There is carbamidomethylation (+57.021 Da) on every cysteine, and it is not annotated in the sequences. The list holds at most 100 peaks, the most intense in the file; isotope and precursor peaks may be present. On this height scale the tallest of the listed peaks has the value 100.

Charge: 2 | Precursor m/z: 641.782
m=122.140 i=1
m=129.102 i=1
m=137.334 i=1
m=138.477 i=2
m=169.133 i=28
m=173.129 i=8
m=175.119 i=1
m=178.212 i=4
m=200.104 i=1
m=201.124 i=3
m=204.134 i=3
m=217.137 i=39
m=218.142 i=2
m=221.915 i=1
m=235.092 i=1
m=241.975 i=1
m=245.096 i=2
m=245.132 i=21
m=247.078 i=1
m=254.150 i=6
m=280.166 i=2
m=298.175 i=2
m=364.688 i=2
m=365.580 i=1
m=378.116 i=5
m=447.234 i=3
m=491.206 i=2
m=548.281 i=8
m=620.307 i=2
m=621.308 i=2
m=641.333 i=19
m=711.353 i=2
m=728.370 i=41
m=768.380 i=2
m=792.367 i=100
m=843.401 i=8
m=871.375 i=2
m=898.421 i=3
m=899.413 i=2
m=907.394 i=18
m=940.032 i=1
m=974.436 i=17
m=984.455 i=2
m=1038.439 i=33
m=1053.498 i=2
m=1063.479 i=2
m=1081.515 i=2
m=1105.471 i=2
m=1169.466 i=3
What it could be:
- LMMDPM[Oxidation]TGTNR | near certain
Molecular formula: C50H87N15O18S3 | Bonds covered: 7 of 10 | Precursor neutral mass: 1281.549 Da | Order not fixed by the main ion series: P5-M6, G8-N10
Identified fragments: y1 175.119, y4 447.234, y5 548.281, y7 792.367, y8 907.394, y9 1038.439, y10 1169.466, b2 245.132, b4 491.206, y7-CH4SO 728.370, y8-CH4SO 843.401, y9-CH4SO 974.436, y10-CH4SO 1105.471, a2 217.137, PM[Oxidation] internal 245.096, MMD internal 378.116, a2 iso1 218.142

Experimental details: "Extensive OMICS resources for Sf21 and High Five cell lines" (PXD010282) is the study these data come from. Species listed for the study: Spodoptera frugiperda and Trichoplusia ni. The sample: strain: High Five; material: cells; extract: tryptic peptides, high pH reversed-phase prefractionated; method: MaxQuant Andromeda peak list, HCD FTMS. Digestion enzyme: trypsin. Note that fragments of known charge are reported as if singly charged.